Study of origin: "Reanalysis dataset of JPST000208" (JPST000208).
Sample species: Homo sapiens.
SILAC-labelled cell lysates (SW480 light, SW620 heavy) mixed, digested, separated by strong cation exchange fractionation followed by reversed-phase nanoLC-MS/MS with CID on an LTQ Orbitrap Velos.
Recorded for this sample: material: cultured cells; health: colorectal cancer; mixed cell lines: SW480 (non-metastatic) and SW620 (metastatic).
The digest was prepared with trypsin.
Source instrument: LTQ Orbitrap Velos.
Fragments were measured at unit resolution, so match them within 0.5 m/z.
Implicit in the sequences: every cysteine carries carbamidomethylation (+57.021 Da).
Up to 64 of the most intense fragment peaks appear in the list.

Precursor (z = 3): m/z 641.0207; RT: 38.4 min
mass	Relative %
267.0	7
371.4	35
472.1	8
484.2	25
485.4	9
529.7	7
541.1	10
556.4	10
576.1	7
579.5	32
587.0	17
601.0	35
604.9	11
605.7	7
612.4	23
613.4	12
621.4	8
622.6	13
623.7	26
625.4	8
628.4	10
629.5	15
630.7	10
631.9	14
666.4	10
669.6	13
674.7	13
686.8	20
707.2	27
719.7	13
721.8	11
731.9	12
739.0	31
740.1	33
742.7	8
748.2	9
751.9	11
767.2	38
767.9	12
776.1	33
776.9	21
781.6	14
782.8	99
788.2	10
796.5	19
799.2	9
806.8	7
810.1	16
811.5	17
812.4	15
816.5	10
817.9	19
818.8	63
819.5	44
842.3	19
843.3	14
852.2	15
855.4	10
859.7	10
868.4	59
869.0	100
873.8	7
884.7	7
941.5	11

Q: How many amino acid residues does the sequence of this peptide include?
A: Residues: 16.

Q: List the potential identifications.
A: GKVCFEMKVTEKIPVR (prob. 0.99)

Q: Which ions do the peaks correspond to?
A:
- b3-H2O, 267.0
- y3 or y6^2+, 371.4
- y4, 484.2
- y14^3+, 579.5
- y10^2+, 601.0
- y5, 612.4
- y5 isotope, 613.4
- y12^2+, 739.0
- b13^2+, 776.1
- y13^2+, 818.8
- y7, 842.3
- b7, 852.2
- y14^2+, 868.4
- b15^2+, 873.8
- y8, 941.5

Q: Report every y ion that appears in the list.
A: y4, y5, y7, y8, y10, y12, y13 and y14.

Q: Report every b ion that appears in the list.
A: b7, b13 and b15.

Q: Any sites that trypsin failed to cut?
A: 3, namely after K2, K8 and K12.